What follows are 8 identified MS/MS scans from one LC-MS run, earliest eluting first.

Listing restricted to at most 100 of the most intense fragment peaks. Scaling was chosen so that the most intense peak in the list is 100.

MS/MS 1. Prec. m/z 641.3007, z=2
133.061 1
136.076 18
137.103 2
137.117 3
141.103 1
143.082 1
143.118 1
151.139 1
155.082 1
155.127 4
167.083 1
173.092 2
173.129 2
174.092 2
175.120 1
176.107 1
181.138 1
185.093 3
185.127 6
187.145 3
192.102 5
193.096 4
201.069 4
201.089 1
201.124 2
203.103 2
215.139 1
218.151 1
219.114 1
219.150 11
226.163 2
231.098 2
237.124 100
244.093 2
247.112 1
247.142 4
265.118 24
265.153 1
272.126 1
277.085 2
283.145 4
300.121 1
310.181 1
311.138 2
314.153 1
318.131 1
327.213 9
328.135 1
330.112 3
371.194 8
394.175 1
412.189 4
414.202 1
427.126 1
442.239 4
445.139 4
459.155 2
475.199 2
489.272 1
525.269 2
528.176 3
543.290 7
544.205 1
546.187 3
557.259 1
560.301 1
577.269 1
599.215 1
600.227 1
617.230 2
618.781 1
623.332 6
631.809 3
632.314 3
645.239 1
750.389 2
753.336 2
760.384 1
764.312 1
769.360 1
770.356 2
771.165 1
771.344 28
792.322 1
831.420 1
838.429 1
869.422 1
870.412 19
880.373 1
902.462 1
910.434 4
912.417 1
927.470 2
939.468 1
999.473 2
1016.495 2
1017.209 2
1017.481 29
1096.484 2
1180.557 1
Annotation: 136.076 imm Y, 137.117 y1-H2O, 155.082 internal TA-H2O, 155.127 y1, 173.092 internal TA, 226.163 y2, 237.124 a2, 265.118 b2, 283.145 internal YF-CO, 300.121 internal TDT-H2O, 311.138 internal YF, 318.131 internal TDT, 327.213 y3, 328.135 internal VC[+125.0477], 330.112 internal C[+125.0477]T, 394.175 b3-H2O, 412.189 b3, 427.126 internal C[+125.0477]TD-H2O, 442.239 y4, 445.139 internal C[+125.0477]TD, 475.199 internal FVC[+125.0477], 543.290 y5, 544.205 internal VC[+125.0477]TD, 546.187 internal C[+125.0477]TDT, 753.336 y6-H2O, 771.344 y6, 870.412 y7, 999.473 y8-H2O, 1017.481 y8
Call: TYFVC[+125.0477]TDTAK[+8.0142]
P(correct): 0.90

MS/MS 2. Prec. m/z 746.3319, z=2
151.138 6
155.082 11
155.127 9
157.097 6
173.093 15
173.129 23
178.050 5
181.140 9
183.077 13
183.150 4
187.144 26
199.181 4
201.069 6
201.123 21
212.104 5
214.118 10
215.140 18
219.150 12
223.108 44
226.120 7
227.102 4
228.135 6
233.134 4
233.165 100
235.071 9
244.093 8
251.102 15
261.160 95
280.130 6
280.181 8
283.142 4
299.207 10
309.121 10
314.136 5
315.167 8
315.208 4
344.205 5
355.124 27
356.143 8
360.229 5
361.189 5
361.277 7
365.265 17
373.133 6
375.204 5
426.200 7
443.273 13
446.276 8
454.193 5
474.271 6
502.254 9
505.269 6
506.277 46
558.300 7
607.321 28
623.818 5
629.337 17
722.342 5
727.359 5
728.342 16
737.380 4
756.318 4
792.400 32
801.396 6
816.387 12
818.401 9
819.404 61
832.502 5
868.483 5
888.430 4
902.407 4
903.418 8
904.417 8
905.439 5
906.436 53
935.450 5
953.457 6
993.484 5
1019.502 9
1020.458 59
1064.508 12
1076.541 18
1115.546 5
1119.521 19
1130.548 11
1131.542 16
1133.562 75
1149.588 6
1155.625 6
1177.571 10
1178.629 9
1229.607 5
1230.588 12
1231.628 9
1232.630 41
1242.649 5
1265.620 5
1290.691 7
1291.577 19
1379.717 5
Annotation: 173.093 a2, 181.140 y1, 183.077 b2-H2O, 344.205 y2, 355.124 b4-H2O, 373.133 b4, 443.273 y3, 454.193 b5-H2O, 558.300 y4, 629.337 y5, 792.400 y6, 1020.458 y7, 1119.521 y8, 1291.577 y10
Call: EAGDVC[+125.0477]YADVYR[+6.0201]
P(correct): 0.90

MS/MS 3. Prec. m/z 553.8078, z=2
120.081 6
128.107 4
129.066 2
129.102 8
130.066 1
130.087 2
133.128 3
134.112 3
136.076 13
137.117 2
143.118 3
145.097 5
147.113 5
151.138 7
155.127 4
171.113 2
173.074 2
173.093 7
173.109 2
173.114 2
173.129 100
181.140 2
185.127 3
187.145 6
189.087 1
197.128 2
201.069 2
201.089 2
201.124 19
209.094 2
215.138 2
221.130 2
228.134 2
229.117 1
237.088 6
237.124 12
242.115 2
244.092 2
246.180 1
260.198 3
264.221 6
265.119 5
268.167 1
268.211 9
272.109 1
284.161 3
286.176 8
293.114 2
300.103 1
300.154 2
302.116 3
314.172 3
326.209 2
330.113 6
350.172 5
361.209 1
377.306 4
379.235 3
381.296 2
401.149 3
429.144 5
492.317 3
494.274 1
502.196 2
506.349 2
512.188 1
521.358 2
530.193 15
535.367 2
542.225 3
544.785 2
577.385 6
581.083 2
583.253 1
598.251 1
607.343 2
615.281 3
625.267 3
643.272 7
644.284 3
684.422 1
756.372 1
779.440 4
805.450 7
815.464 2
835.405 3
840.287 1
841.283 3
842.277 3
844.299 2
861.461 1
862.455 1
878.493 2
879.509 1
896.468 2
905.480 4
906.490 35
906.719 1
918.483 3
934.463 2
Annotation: 133.128 y1-H2O, 134.112 y1-NH3, 151.138 y1, 173.093 internal AE-CO, 173.129 a2, 201.089 internal AE, 201.124 b2, 264.221 y2, 272.109 internal C[+125.0477]A-CO, 284.161 b3-H2O, 300.103 internal C[+125.0477]A, 302.116 internal TC[+125.0477]-CO, 314.172 internal AEI, 330.113 internal TC[+125.0477], 377.306 y3, 401.149 internal TC[+125.0477]A, 429.144 internal C[+125.0477]AE, 494.274 y8-H2O++, 506.349 y4, 530.193 internal TC[+125.0477]AE, 542.225 internal C[+125.0477]AEI, 577.385 y5, 583.253 b5-H2O, 805.450 y6, 906.490 y7
Call: TVTC[+125.0477]AEILK[+4.0251]
P(correct): 0.90

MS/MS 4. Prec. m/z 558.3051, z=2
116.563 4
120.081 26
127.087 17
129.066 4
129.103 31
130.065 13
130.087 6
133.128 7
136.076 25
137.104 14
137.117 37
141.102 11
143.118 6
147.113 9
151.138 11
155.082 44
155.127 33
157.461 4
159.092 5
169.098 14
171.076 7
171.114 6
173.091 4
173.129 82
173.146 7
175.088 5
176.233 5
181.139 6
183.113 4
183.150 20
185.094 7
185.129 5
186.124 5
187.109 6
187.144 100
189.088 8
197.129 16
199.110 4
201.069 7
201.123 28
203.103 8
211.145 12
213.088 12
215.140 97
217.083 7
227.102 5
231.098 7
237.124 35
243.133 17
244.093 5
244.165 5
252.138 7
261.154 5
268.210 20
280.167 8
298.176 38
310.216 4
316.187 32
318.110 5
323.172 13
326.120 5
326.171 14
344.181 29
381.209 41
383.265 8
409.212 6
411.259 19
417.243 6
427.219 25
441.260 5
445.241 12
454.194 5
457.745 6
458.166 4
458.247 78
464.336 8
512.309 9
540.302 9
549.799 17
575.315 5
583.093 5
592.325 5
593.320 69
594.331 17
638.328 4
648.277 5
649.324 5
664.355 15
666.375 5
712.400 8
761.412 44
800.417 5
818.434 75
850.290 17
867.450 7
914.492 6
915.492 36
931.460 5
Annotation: 137.117 y1-H2O, 155.127 y1, 173.129 a2, 183.113 b2-H2O, 201.123 b2, 268.210 y2, 280.167 b3-H2O, 298.176 b3, 323.172 internal PGPA, 381.209 y6++, 458.247 y8++, 549.799 precursor-NH3++, 593.320 y4, 648.277 internal PGPAPC[+125.0477], 664.355 y5, 761.412 y6, 818.434 y7, 915.492 y8
Call: SLPGPAPC[+125.0477]LK[+8.0142]
P(correct): 0.90

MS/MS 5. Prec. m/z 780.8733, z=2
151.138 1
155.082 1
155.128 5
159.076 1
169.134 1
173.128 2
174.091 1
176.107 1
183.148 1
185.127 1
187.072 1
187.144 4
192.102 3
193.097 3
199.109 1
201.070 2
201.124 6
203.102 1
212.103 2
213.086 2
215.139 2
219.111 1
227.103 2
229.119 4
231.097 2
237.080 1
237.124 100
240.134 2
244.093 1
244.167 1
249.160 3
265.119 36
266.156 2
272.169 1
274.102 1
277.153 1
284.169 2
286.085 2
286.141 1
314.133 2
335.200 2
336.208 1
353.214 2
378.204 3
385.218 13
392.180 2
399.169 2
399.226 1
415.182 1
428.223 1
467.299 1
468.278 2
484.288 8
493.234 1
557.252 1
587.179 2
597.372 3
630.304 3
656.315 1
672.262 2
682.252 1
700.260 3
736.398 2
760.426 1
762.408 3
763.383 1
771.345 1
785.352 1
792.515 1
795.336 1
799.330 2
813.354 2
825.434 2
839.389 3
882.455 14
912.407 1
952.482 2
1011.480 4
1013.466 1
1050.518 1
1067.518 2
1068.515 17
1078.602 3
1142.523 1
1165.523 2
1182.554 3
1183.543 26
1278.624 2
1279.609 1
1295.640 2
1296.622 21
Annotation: 155.128 y1, 159.076 internal GE-CO, 173.128 internal VT-CO, 187.072 internal GE, 201.124 internal VT, 203.102 internal TE-CO, 213.086 internal TE-H2O, 229.119 internal LD, 231.097 internal TE, 237.124 a2, 244.093 internal GEG, 249.160 internal YL-CO, 265.119 b2, 266.156 y2-H2O, 277.153 internal YL, 284.169 y2, 286.085 internal GC[+125.0477], 286.141 internal LDG, 378.204 b3, 385.218 y3, 392.180 internal YLD, 399.169 internal GC[+125.0477]I, 415.182 internal LDGE, 484.288 y4, 493.234 b4, 597.372 y5, 825.434 y6, 882.455 y7, 1050.518 y9-H2O, 1068.515 y9, 1165.523 y10-H2O, 1183.543 y10, 1278.624 y11-H2O, 1279.609 y11-NH3, 1296.622 y11
Call: TYLDGEGC[+125.0477]IVTEK[+8.0142]
P(correct): 0.90

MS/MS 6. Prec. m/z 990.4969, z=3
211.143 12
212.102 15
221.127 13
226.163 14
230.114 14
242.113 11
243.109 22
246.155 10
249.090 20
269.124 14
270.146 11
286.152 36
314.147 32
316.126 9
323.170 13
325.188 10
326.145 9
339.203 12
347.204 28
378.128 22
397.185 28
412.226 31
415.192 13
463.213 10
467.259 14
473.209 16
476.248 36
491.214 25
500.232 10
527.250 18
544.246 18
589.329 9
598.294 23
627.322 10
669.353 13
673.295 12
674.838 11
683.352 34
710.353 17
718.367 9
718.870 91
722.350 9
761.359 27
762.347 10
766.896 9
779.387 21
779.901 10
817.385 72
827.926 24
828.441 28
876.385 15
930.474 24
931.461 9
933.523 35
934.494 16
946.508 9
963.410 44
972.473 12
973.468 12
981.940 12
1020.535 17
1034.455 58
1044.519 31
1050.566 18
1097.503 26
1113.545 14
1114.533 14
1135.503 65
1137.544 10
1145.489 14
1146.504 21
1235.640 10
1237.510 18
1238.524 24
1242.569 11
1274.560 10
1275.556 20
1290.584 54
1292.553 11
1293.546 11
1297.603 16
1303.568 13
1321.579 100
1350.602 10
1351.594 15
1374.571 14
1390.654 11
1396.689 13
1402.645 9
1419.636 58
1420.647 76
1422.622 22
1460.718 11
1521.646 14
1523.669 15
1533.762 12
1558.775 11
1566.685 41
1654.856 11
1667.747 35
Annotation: 211.143 internal PL, 226.163 y2, 249.090 b2, 316.126 internal SNN, 325.188 internal PLN, 378.128 b3, 412.226 y4, 415.192 internal NVSN, 467.259 b8-H2O++, 473.209 b4-H2O, 476.248 b8++, 491.214 b4, 527.250 y5, 598.294 y6, 627.322 b5, 674.838 b12-NH3++, 683.352 b12++, 710.353 b13-NH3++, 718.870 b13++, 761.359 y7, 766.896 b14-NH3++, 876.385 y8, 934.494 b8-NH3, 963.410 y9, 1034.455 y10, 1050.566 b9, 1114.533 y21-H2O++, 1135.503 y11, 1303.568 y12-H2O, 1321.579 y12, 1402.645 y13-H2O, 1420.647 y13, 1533.762 y14
Call: TM[+15.9949]ELK[+8.0142]PLNVSNNALVWTASDYADGEAK[+8.0142]
P(correct): 0.99
Mods: oxidation on M2, a heavy SILAC label on K5 and a heavy SILAC label on K27 | Precursor mass error: +7.7 ppm | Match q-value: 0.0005

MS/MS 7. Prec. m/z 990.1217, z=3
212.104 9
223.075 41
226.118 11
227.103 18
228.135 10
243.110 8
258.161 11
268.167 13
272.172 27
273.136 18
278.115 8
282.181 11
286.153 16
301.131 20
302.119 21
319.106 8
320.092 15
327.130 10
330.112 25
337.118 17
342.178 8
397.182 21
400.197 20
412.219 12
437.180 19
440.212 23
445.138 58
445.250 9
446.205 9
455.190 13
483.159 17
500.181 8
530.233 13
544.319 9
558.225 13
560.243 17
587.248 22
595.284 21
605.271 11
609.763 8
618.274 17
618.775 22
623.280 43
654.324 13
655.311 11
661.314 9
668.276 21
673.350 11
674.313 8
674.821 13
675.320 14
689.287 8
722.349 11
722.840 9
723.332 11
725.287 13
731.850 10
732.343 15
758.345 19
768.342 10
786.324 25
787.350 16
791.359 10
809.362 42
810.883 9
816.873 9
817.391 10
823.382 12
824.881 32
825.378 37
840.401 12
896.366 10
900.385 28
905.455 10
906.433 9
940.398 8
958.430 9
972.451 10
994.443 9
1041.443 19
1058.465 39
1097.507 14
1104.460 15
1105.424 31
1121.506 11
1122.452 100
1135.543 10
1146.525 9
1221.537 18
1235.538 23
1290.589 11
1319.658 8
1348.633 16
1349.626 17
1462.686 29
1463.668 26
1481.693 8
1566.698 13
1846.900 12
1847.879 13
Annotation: 212.104 internal GGP, 223.075 y2, 226.118 internal GPA, 302.119 a2, 319.106 y3-H2O, 320.092 y3-NH3, 330.112 b2, 337.118 y3, 342.178 internal NIN, 400.197 internal NWV, 445.138 b3, 446.205 internal PAYN, 455.190 internal PEGGGG, 483.159 y4-NH3, 500.181 y4, 530.233 a4, 558.225 b4, 609.763 b10-NH3++, 618.274 b10++, 618.775 b10++ isotope, 654.324 internal PSQNIN, 668.276 y6, 674.821 b11++, 675.320 b11++ isotope, 722.840 b12-H2O++, 723.332 b12-NH3++, 725.287 y7, 731.850 b12++, 791.359 b6-H2O, 809.362 b6, 824.881 b13++, 825.378 b13++ isotope, 896.366 y10, 1104.460 b9-NH3, 1105.424 y12-NH3, 1121.506 b9, 1122.452 y12, 1221.537 y13, 1235.538 b10, 1348.633 b11, 1349.626 b11 isotope, 1462.686 b12, 1846.900 b15
Call: TC[+125.0477]DIK[+8.0142]DPSQNINWVVPEGGGGPAYNGM[+15.9949]
P(correct): 0.90

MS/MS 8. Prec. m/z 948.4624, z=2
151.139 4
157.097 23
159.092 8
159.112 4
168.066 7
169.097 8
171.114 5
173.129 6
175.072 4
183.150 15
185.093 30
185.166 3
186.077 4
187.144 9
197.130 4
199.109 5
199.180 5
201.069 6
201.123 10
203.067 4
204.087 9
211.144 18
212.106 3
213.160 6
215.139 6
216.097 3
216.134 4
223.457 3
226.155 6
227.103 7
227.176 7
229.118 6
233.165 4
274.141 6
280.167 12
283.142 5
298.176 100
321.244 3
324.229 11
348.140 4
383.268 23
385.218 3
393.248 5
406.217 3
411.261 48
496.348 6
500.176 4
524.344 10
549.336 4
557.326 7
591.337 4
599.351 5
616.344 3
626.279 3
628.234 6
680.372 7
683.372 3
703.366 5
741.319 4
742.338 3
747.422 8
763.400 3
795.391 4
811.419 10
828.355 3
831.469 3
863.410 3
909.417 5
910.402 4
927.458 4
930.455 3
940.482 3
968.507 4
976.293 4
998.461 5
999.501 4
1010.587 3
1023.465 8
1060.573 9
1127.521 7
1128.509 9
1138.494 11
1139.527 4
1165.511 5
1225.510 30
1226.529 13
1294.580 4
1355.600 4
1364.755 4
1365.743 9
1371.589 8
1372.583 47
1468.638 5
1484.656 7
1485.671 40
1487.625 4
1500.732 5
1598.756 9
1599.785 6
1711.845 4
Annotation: 151.139 y1, 157.097 a2, 171.114 internal AV, 175.072 internal SD-CO, 183.150 internal PL-CO, 185.093 b2, 199.180 internal LI-CO, 203.067 internal SD, 211.144 internal PL, 227.176 internal LI, 280.167 b3-H2O, 298.176 b3, 321.244 y3, 324.229 internal PLI, 383.268 a4, 393.248 b4-H2O, 411.261 b4, 496.348 a5, 524.344 b5, 549.336 y5, 680.372 y6, 795.391 y7, 1023.465 y8, 1138.494 y9, 1225.510 y10, 1372.583 y11, 1468.638 y12-NH3, 1485.671 y12, 1598.756 y13, 1711.845 y14
Call: SPLIIFSDC[+125.0477]DMNNAVK[+4.0251]
P(correct): 0.90

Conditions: organism=Homo sapiens. Conditions of this sample: strain: HAP1; material: cells; dose: 5 µM; time: 4 hours; extract: diGly (ubiquitin remnant) peptide enrichment. The peptides result from digestion with trypsin. Tandem mass spectra were obtained on Q Exactive Plus by means of HCD fragmentation.